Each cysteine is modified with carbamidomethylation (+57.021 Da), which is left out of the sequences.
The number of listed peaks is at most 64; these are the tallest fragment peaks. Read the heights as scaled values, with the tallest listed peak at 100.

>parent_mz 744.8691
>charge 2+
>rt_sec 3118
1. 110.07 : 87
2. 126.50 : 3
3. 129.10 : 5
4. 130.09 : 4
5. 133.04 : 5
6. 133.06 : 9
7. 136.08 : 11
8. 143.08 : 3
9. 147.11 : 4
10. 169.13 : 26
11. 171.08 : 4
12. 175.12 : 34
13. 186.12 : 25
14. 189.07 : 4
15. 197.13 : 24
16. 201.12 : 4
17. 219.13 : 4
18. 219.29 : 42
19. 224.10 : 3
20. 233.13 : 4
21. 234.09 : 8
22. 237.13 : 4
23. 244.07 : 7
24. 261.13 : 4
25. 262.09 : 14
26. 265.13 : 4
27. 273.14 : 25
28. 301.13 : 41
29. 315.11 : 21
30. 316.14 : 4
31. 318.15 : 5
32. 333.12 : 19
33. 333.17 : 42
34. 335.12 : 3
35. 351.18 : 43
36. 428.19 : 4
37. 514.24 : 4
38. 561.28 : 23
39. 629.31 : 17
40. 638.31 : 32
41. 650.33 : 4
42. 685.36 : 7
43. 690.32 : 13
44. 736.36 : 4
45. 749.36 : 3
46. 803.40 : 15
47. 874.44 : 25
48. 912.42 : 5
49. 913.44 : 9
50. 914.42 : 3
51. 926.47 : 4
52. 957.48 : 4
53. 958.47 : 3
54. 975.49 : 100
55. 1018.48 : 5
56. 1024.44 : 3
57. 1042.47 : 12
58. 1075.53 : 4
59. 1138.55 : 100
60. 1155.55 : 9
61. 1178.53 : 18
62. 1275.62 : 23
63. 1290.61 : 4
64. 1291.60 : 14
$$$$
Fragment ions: 175.12 [y1], 561.28 [y4], 690.32 [y5], 803.40 [y6], 874.44 [y7], 975.49 [y8], 1138.55 [y9], 1275.62 [y10], 638.31 [y10^2+], 351.18 [b3], 514.24 [b4], 957.48 [y8-18], 958.47 [y8-17], 629.31 [y10-18^2+], 333.17 [b3-18], 186.12 [a2], 736.36 [prec-17^2+], 237.13 [VH internal], 273.14 [HY-28 internal], 301.13 [HY internal], 110.07 [imm H], 136.08 [imm Y]
Candidate: NVHYTALEWAER
How sure: very high, 99%
Other candidates: none in contention
Monoisotopic mass: 1487.7157 Da
Error: +5.3 ppm
Explained intensity: 66%
Protein: SD10334p (unc-45, Q960B1)
Species: Drosophila melanogaster
Measured neutral mass: 1487.724 Da
Stretches of unproven order: N1-V2, W9-E11

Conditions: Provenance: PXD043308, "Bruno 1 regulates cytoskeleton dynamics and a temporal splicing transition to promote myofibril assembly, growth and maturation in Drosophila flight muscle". The material is from Drosophila melanogaster. Sample details: material: flight muscle. Enzyme used for proteolysis: trypsin. The measurements used Q Exactive HF as the mass spectrometer and HCD for fragmentation.